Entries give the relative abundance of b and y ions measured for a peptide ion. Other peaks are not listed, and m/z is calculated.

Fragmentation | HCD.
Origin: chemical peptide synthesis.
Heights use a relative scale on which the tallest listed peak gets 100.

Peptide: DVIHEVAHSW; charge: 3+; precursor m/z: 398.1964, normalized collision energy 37
205.097 91 y1
215.103 28 b2
292.129 100 y2
429.188 56 y3
433.201 59 y7++
500.225 23 y4
594.288 8 b5
599.294 24 y5
728.336 40 y6
865.395 12 y7

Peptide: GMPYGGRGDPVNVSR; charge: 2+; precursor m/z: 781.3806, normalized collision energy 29
175.119 10 y1
262.151 1 y2
361.219 1 y3
557.292 1 y11++
601.275 1 b12++
671.383 100 y6
687.350 8 y13++
719.329 3 b7
843.432 5 y8
891.378 90 b9
1087.499 1 b11
1201.542 2 b12
1387.642 5 b14

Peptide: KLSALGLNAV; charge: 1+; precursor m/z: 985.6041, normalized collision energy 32
242.186 14 b2
303.166 8 y3
329.218 9 b3
400.255 26 b4
416.250 2 y4
513.340 67 b5
570.361 44 b6
586.356 14 y6
657.393 4 y7
683.445 100 b7
744.425 8 y8
797.488 47 b8
868.525 50 b9

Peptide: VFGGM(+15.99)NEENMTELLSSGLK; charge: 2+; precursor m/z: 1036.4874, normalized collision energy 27
147.113 10 y1
247.144 10 b2
260.197 5 y2
304.166 3 b3
317.218 20 y3
361.187 5 b4
404.250 34 y4
491.282 100 y5
508.222 13 b5
604.366 54 y6
622.265 7 b6
717.451 39 y7
751.308 15 b7
782.880 2 y14++
846.493 31 y8
856.398 6 y15++
880.351 9 b8
884.908 6 y16++
913.419 31 y17++
947.541 60 y9
986.953 33 y18++
994.393 6 b9
1078.581 39 y10
1125.434 9 b10
1192.624 57 y11
1226.482 2 b11
1321.667 62 y12
1355.524 5 b12
1450.709 27 y13
1468.608 6 b13
1564.752 35 y14
1581.692 5 b14
1711.788 3 y15
1768.809 3 y16
1825.831 10 y17

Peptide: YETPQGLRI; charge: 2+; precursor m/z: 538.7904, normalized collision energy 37
132.102 3 y1
288.203 5 y2
293.113 54 b2
342.214 31 y6++
392.737 2 y7++
394.161 4 b3
401.287 2 y3
458.309 27 y4
586.367 27 y5
683.420 100 y6
784.468 45 y7
913.510 13 y8